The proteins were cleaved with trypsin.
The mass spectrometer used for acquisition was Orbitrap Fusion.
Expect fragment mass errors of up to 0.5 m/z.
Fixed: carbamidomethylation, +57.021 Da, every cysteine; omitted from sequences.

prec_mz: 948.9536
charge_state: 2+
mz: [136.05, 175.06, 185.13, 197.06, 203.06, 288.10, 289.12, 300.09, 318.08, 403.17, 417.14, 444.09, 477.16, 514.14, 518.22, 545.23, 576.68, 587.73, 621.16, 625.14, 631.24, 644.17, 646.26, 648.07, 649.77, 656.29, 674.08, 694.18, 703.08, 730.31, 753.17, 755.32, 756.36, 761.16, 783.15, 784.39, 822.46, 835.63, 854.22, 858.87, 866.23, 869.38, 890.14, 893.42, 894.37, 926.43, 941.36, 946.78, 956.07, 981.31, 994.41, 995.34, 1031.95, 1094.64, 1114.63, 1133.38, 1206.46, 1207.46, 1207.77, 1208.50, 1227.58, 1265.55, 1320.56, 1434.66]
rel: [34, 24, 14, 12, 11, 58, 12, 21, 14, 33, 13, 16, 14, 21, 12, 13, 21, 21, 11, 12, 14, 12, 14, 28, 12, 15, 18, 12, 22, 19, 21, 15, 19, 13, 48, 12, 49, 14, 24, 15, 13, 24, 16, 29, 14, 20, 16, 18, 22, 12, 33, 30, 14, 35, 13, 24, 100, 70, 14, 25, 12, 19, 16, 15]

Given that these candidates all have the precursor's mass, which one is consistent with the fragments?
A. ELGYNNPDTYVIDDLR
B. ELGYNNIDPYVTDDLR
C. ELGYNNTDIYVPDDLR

A, that is, ELGYNNPDTYVIDDLR. b and y ion matches: 12 for A, 8 for B and 8 for C.

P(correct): 99%
Fragment assignments:
m/z 1206.46: y10
m/z 1207.46: y10+i
m/z 288.10: y2
m/z 136.05: imm. Y
m/z 403.17: y3
m/z 994.41: y8
m/z 893.42: y7
m/z 175.06: y1
m/z 300.09: b3
m/z 730.31: y6
m/z 1320.56: y11
m/z 1434.66: y12
m/z 631.24: y5
m/z 894.37: y7+i
m/z 518.22: y4